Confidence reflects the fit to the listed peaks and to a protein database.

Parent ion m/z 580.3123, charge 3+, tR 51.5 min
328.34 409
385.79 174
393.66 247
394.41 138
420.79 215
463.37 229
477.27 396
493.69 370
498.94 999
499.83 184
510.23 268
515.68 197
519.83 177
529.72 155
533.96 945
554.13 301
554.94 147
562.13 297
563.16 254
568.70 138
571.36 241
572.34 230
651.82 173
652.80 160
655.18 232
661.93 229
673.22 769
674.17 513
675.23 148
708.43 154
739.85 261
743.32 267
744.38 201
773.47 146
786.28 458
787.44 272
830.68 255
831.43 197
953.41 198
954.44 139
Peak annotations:
* 510.23 = y4
* 673.22 = y5
* 786.28 = y6
* 393.66 = y6^2
* 498.94 = y8^2
* 743.32 = b7
* 420.79 = b8^2
* 953.41 = b9
* 477.27 = b9^2
* 533.96 = b10^2
* 655.18 = y5-18
* 787.44 = y6 13C
* 954.44 = b9 13C
First choice: KVVATDEPLIYDTFK (99%)
Calculated mass: 1737.9189 Da | Mass error: -2.2 ppm | Explained intensity: 47% | Bond coverage: 5 of 14

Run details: Cleaved with trypsin. Fragmented using CID. Fragments were measured at unit resolution, so match them within 0.5 m/z.